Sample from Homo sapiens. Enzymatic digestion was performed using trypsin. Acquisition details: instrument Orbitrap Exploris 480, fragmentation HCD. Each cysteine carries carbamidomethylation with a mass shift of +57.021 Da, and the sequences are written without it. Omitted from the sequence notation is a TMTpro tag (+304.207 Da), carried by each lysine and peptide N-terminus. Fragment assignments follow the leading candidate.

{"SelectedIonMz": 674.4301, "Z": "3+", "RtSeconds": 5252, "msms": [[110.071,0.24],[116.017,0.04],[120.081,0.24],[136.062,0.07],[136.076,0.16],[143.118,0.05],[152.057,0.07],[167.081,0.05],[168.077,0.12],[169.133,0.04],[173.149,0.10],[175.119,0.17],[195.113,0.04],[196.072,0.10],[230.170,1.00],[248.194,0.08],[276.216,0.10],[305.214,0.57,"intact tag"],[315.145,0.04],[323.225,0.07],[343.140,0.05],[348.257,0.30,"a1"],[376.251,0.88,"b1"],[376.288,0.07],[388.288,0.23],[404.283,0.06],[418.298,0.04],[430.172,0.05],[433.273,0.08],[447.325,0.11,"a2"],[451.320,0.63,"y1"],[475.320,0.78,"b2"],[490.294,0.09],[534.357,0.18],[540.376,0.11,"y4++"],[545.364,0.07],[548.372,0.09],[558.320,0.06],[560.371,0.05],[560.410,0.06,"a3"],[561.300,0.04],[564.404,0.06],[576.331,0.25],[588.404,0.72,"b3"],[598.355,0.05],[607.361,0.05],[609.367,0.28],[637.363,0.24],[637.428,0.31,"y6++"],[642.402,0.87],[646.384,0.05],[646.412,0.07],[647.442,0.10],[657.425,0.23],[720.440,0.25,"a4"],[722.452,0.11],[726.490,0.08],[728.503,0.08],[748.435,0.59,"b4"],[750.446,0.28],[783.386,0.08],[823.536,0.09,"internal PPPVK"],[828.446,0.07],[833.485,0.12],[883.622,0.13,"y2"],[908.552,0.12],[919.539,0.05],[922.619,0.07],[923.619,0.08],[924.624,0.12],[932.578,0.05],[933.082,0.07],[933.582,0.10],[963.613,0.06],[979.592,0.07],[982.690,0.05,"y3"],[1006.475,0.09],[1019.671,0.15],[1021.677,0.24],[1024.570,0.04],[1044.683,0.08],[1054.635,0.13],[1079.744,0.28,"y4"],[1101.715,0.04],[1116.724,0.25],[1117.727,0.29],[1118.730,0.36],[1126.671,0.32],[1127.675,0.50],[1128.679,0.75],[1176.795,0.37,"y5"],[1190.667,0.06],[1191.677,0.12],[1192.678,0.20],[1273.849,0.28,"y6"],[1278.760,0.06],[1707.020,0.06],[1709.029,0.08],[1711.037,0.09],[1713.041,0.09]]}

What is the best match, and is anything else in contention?
1. AVLCPPPVKK, secure, 99%

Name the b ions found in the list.
b1, b2, b3 and b4.

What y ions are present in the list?
y1, y2, y3, y4, y5 and y6.